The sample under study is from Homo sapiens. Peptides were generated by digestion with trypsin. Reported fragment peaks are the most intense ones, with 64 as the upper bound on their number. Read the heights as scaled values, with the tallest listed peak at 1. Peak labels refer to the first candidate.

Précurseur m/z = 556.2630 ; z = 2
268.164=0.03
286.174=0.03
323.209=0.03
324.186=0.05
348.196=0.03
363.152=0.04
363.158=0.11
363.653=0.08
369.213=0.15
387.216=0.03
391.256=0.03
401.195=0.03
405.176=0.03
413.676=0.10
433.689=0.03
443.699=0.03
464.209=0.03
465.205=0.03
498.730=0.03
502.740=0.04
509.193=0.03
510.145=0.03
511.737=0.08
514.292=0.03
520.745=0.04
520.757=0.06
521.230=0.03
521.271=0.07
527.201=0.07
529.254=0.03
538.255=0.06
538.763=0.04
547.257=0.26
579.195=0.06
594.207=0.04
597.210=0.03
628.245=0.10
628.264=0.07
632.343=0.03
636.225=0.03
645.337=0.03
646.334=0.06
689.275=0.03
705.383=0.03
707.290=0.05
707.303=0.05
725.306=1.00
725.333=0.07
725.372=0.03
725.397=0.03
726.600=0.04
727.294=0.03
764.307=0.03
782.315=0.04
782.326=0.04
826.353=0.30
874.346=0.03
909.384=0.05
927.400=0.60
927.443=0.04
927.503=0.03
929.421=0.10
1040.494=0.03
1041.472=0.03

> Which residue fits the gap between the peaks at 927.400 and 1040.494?
The residue mass of leucine or isoleucine (L/I) is 113.084, which matches the gap of 113.094.

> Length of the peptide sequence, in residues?
Peptide length = 9 residues.

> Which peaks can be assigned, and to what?
527.201 -> y3 +HY(ph)K; 628.245 -> y4 +T; 725.306 -> y5 +P; 363.152 -> y5²⁺; 826.353 -> y6 +T; 413.676 -> y6²⁺; 927.400 -> y7 +T; 464.209 -> y7²⁺; 1040.494 -> y8 +L; 520.745 -> y8²⁺; 286.174 -> b3 +ALT; 387.216 -> b4 +T; 509.193 -> y3-H2O; 707.290 -> y5-H2O; 909.384 -> y7-H2O; 511.737 -> y8-H2O²⁺; 268.164 -> b3-H2O; 369.213 -> b4-H2O; 547.257 -> parent-H2O²⁺; 579.195 -> internal-PTHY(ph)

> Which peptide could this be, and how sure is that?
ALTTPTHY(ph)K, probability 99%

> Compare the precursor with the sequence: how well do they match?
Calculation gives m/z 556.2628, hence an error of +0.3 ppm.

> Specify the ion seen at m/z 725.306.
What appears at m/z 725.306 is y5, namely the last 5 residues (PTHYK), charge 1+.